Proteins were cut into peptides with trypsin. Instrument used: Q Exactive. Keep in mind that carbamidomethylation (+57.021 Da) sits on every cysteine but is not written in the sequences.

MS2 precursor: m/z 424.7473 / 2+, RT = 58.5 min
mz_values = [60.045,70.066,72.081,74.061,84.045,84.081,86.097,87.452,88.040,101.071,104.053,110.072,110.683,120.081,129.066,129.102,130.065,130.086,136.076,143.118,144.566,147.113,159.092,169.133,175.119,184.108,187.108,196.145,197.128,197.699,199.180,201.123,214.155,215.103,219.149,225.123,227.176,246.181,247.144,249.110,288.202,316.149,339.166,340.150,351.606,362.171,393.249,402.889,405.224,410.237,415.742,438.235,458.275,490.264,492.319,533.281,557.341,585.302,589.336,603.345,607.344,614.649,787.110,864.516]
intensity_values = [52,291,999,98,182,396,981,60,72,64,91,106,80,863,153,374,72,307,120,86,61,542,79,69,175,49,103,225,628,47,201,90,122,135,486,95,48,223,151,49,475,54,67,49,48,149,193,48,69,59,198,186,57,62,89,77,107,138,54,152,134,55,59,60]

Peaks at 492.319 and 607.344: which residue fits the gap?
That is a gap of 115.025, so it matches aspartate (D) (residue mass 115.027).

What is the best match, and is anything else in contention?
QIDVFVK (prob. 0.99)

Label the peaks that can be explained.
72.081 = imm(V); 84.045 = imm(Q-NH3); 84.081 = imm(K-NH3); 86.097 = imm(L/I); 88.040 = imm(D); 101.071 = a1; 120.081 = imm(F); 129.102 = y1-H2O; 130.086 = y1-NH3; 147.113 = y1; 187.108 = int DV-CO; 214.155 = a2; 215.103 = int DV; 219.149 = int VF-CO; 225.123 = b2-NH3; 246.181 = y2; 247.144 = int VF; 339.166 = b3-H2O; 340.150 = b3-NH3; 362.171 = int DVF; 393.249 = y3; 415.742 = precursor-H2O++; 438.235 = b4-H2O; 492.319 = y4; 585.302 = b5-H2O; 589.336 = y5-H2O; 607.344 = y5

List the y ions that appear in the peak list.
y1, y2, y3, y4 and y5.

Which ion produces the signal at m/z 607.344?
m/z 607.344 is labelled y5, which refers to the last 5 residues (DVFVK), charge 1+.